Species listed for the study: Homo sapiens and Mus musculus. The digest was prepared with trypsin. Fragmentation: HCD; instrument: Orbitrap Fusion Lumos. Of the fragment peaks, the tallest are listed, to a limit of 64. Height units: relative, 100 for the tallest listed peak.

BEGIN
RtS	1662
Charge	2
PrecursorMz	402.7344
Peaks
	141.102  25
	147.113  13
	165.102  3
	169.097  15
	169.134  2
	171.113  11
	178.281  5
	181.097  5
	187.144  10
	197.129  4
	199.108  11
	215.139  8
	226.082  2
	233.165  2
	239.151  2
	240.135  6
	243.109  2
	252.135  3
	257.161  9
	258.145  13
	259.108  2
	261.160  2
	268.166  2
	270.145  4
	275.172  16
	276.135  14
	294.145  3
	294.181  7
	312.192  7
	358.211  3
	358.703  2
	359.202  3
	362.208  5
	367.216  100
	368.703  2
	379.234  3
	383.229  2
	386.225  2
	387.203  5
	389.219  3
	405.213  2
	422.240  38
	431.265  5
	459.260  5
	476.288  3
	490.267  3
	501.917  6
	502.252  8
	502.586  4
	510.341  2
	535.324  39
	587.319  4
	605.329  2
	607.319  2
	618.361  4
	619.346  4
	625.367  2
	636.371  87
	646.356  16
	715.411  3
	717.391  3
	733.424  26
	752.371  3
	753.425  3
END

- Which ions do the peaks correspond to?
  - 147.113: y1
- 275.172: y2
- 422.240: y3
- 535.324: y4
- 268.166: y4^2
- 636.371: y5
- 733.424: y6
- 367.216: y6^2
- 169.097: b2
- 270.145: b3
- 383.229: b4
- 257.161: y2-H2O
- 258.145: y2-NH3
- 405.213: y3-NH3
- 618.361: y5-H2O
- 619.346: y5-NH3
- 715.411: y6-H2O
- 358.211: y6-H2O^2
- 358.703: y6-NH3^2
- 252.135: b3-H2O
- 141.102: a2
- 171.113: int(PT-CO)
- 181.097: int(PT-H2O)
- 187.144: int(TL-CO)
- 197.129: int(TL-H2O)
- 199.108: int(PT)
- 215.139: int(TL)
- 233.165: int(LF-CO)
- 261.160: int(LF)
- 276.135: int(FQ)
- 294.181: int(PTL-H2O)
- 312.192: int(PTL)
- 362.208: int(TLF)
- 389.219: int(LFQ)
- 459.260: int(PTLF)
- 490.267: int(TLFQ)
- 587.319: int(PTLFQ)

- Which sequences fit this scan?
  APTLFQK
Estimated confidence: 0.99

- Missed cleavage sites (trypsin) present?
  Zero missed sites.